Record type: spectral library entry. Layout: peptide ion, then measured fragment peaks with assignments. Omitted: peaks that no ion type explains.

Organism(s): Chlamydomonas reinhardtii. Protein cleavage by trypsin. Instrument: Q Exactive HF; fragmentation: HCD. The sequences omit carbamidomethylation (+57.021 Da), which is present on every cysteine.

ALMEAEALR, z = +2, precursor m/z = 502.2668
```
102.055 | 5.2 <immonium E>
104.053 | 41.0 <immonium M>
157.134 | 100.0 <a2>
158.093 | 8.3 <y1-NH3>
175.119 | 40.0 <y1>
185.129 | 46.7 <b2>
271.176 | 9.0 <y2-NH3>
288.203 | 15.1 <y2>
332.126 | 4.9 <int MEA>
359.241 | 14.8 <y3>
488.284 | 13.6 <y4>
559.319 | 50.8 <y5>
670.350 | 7.8 <y6-H2O>
688.362 | 56.3 <y6>
819.402 | 69.1 <y7>
```
Confidence in the match: confident, 99%

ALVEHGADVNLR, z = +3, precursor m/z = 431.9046
```
110.072 | 61.6 <immonium H>
157.134 | 100.0 <a2>
175.119 | 49.1 <y1>
185.128 | 19.4 <b2>
366.177 | 9.7 <int VEH>
402.248 | 10.7 <y3>
441.233 | 65.3 <y8 2+>
496.753 | 9.6 <y9-H2O 2+>
501.319 | 19.1 <y4>
555.293 | 12.3 <y10 2+>
616.344 | 13.8 <y5>
678.359 | 13.5 <b7>
687.381 | 11.8 <y6>
744.400 | 60.5 <y7>
881.467 | 12.7 <y8>
```
Confidence in the match: confident, 99%

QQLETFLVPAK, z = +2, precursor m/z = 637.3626
```
101.071 | 5.5 <a1>
120.081 | 3.5 <immonium F>
129.102 | 10.2 <y1-H2O>
130.086 | 7.5 <y1-NH3>
141.102 | 5.5 <int PA-CO>
147.113 | 24.3 <y1>
169.097 | 9.5 <int PA>
197.128 | 3.3 <int VP>
200.139 | 2.7 <y2-H2O>
201.124 | 2.8 <y2-NH3>
215.138 | 2.7 <int LE-CO>
218.150 | 13.3 <y2>
239.114 | 11.5 <b2-H2O>
240.097 | 21.2 <b2-NH3>
243.134 | 6.8 <int LE>
249.123 | 3.8 <int TF>
257.124 | 8.5 <b2>
261.160 | 2.0 <int FL>
297.192 | 4.9 <y3-H2O>
315.203 | 100.0 <y3>
326.168 | 3.2 <int LET-H2O>
344.180 | 2.1 <int LET>
352.198 | 4.1 <b3-H2O>
353.181 | 11.1 <b3-NH3>
360.154 | 2.2 <int ETF-H2O>
362.207 | 6.6 <int TFL>
370.208 | 1.6 <b3>
378.166 | 2.9 <int ETF>
414.271 | 10.4 <y4>
481.241 | 3.1 <b4-H2O>
491.248 | 3.3 <int LETF>
527.356 | 3.5 <y5>
582.292 | 2.0 <b5-H2O>
583.274 | 2.8 <b5-NH3>
628.355 | 4.4 <p-H2O 2+>
674.425 | 2.9 <y6>
729.355 | 8.6 <b6-H2O>
775.470 | 7.1 <y7>
842.440 | 14.1 <b7-H2O>
904.516 | 4.4 <y8>
941.507 | 7.6 <b8-H2O>
1017.598 | 3.3 <y9>
```
Confidence in the match: confident, 99%

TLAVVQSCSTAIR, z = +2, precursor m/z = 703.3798
```
133.043 | 28.2 <immonium C(cam)>
158.092 | 14.5 <y1-NH3>
175.119 | 38.0 <y1>
187.144 | 89.0 <a2>
197.129 | 10.8 <b2-H2O>
215.139 | 100.0 <b2>
286.176 | 96.2 <b3>
357.249 | 17.6 <a4>
385.248 | 29.7 <b4>
794.381 | 43.7 <y7>
922.442 | 51.5 <y8>
1021.507 | 84.4 <y9>
1120.568 | 28.4 <y10>
1191.607 | 18.5 <y11>
```
Confidence in the match: confident, 99%

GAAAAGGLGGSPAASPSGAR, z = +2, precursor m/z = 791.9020
```
143.080 | 9.7 <int AA>
175.119 | 17.9 <y1>
200.102 | 37.6 <b3>
271.139 | 33.1 <b4>
342.179 | 15.5 <b5>
487.264 | 25.3 <y5>
551.286 | 12.6 <b8-H2O>
574.290 | 33.0 <y6>
645.327 | 19.2 <y7>
813.425 | 59.7 <y9>
957.473 | 34.6 <y11>
1014.495 | 100.0 <y12>
1184.584 | 28.2 <y14>
1241.611 | 50.7 <y15>
1312.653 | 22.4 <y16>
```
Confidence in the match: confident, 99%